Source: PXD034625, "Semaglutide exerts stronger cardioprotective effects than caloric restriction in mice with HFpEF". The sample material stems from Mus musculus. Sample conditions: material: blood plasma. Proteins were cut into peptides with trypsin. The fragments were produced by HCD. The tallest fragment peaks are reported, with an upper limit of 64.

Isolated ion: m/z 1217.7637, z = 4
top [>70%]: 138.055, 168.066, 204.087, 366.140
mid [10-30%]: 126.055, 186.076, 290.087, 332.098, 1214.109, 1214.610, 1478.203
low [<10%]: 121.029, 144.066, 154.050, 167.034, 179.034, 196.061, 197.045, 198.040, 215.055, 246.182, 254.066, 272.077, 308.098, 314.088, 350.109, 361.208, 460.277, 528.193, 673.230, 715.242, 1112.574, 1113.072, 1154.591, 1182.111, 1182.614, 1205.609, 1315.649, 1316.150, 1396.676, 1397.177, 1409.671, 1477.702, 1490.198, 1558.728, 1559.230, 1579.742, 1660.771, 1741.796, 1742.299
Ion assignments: -
Candidate: unknown
Observed mass: 4867.026 Da